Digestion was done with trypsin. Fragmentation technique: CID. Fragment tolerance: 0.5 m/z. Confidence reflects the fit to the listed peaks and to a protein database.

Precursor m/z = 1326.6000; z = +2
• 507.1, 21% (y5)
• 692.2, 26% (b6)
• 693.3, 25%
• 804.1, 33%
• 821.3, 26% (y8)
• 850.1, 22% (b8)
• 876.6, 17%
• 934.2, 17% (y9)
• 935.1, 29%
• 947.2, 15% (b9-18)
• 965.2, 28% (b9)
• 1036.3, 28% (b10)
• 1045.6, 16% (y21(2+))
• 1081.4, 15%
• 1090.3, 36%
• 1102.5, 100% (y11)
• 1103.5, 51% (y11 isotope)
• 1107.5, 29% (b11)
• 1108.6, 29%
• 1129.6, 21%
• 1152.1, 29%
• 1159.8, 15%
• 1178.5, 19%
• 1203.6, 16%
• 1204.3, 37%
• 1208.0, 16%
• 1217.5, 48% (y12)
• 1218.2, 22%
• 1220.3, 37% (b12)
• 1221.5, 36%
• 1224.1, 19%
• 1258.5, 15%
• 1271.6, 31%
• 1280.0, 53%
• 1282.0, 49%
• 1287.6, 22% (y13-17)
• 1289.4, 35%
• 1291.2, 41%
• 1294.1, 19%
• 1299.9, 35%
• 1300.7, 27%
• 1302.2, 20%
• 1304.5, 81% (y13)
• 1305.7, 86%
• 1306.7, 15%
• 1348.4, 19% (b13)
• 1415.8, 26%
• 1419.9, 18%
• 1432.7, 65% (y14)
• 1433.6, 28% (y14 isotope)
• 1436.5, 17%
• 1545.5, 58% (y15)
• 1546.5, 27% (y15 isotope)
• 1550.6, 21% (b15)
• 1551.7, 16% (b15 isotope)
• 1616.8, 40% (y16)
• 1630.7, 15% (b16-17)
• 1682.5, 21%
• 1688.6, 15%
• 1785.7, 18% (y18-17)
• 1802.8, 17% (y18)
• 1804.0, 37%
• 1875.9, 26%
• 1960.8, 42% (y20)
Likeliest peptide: GTE(cam)FAESADAALQSDPALQDAGDTSK (speculative, 20%) or (cam)-GTEFAESADAALQSDPALQDAGDTSK (speculative, 20%) or GTEFAE(cam)SADAALQSDPALQDAGDTSK (speculative, 5%) or none of these (tentative, 55%)